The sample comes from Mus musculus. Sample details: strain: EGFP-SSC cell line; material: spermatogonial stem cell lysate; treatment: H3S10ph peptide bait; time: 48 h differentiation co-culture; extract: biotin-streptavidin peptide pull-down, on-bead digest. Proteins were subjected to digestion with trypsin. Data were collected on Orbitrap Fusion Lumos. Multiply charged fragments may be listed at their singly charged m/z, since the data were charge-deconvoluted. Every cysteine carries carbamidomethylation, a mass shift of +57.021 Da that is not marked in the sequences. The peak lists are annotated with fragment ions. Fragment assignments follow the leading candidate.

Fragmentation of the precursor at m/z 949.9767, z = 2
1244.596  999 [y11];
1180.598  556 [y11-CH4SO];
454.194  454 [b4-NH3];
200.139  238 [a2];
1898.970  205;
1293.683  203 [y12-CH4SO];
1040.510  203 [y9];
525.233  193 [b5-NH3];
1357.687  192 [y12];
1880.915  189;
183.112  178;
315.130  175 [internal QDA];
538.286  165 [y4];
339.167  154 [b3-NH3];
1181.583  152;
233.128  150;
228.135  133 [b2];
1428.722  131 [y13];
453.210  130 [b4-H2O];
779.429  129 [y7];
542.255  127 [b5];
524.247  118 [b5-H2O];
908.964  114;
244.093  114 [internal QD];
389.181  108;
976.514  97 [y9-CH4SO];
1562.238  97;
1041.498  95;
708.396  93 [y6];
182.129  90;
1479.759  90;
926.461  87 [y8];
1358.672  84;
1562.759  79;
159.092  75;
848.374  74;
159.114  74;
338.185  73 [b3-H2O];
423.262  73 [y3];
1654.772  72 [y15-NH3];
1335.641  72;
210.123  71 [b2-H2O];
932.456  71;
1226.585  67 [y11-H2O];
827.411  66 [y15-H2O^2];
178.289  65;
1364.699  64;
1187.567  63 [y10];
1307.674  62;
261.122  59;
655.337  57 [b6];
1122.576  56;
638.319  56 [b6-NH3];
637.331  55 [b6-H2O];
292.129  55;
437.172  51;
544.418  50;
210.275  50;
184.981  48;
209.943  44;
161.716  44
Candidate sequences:
1) QVQDAIGFNM[+15.9949]AGLDYLK (prob. 90%)
Chemical formula: C84H131N21O27S | Monoisotopic mass: 1897.9244 Da | Share of listed intensity explained: 67% | Bond coverage: 11 of 16 | Source protein: WD repeat-containing protein 3 (Wdr3, Q8BHB4) | Location: 889-905